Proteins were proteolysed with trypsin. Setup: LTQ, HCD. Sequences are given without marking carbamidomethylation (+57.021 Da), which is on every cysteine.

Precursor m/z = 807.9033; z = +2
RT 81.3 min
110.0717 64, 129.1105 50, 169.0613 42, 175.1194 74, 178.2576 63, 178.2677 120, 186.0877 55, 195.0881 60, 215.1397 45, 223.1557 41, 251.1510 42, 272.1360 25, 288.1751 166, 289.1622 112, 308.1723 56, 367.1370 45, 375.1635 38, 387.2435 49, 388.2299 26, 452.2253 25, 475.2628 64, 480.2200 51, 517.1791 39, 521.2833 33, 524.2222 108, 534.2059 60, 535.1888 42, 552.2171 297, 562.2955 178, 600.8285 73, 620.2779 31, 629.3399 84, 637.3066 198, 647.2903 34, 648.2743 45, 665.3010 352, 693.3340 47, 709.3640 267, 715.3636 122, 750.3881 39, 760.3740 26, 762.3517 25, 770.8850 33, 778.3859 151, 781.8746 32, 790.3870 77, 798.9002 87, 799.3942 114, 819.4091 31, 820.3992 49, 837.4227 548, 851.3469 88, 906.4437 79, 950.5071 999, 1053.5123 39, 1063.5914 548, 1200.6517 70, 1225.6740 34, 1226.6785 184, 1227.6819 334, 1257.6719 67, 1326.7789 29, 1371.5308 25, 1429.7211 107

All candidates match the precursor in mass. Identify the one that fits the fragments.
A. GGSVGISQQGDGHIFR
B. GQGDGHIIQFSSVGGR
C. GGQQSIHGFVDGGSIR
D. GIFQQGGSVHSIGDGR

B - GQGDGHIIQFSSVGGR. Count of matched b and y ions: 2 for A, 21 for B, 1 for C and 1 for D.

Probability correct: 0.99
What each peak is: y(1) (175.1194); y(3) (289.1622); y(4) (388.2299); y(5) (475.2628); y(6) (562.2955); y(7) (709.3640); y(8) (837.4227); y(9) (950.5071); y(10) (1063.5914); y(11) (1200.6517); y(11)++ (600.8285); y(12) (1257.6719); y(12)++ (629.3399); y(14) (1429.7211); y(14)++ (715.3636); b(2) (186.0877); b(6) (552.2171); b(7) (665.3010); b(8) (778.3859); b(9) (906.4437); b(10) (1053.5123); y(3)-NH3 (272.1360); y(8)-H2O (819.4091); y(8)-NH3 (820.3992); y(15)-NH3++ (770.8850); b(2)-NH3 (169.0613); b(6)-H2O (534.2059); b(6)-NH3 (535.1888); b(7)-H2O (647.2903); b(7)-NH3 (648.2743); b(8)-H2O (760.3740); a(6) (524.2222); a(7) (637.3066); a(8) (750.3881); precursor-H2O++ (798.9002); precursor-NH3++ (799.3942); GH internal (195.0881); HI-CO internal (223.1557); HI internal (251.1510); GHI internal (308.1723); GDGH internal (367.1370); immonium H (110.0717)